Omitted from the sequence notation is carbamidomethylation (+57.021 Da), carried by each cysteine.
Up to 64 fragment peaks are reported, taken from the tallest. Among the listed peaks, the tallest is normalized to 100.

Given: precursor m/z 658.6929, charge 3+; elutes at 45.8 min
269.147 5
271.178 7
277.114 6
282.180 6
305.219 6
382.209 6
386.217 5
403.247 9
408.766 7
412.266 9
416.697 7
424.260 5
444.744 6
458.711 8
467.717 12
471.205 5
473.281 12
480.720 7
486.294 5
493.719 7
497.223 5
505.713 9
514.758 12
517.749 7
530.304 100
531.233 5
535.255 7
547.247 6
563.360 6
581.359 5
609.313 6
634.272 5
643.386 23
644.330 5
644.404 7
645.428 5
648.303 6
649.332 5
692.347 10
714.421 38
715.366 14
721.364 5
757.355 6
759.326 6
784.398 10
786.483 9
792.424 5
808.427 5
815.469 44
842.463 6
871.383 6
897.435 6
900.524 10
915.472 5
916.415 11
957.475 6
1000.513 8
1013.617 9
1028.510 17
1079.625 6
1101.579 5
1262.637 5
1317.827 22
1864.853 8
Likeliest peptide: MLSSDQIGTLITALGAGIGR
Posterior probability: 90%
Formula: C84H148N24O28S
Mass error: -2.4 ppm
Matched intensity: 37%
Source protein: DNA gyrase subunit B (gyrB, B8GXQ0)
Location: 478-497
Protein's organism: Caulobacter vibrioides
Measured neutral mass: 1973.057 Da
Residues the ladder does not order: M1-I11, A16-R20
Peak identities: [(473.281, "y5"), (530.304, "y6"), (643.386, "y7"), (714.421, "y8"), (815.469, "y9"), (757.355, "b7-H2O"), (1028.510, "b10-H2O")]

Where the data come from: Sample from Caulobacter vibrioides NA1000. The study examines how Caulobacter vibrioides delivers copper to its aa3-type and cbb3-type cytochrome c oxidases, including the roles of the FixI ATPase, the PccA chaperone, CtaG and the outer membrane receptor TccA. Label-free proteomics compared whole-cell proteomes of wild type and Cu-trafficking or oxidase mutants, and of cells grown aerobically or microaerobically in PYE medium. Conditions of this sample: strain: NA1000; material: whole cells. Enzyme: trypsin. Spectra were acquired on timsTOF Pro.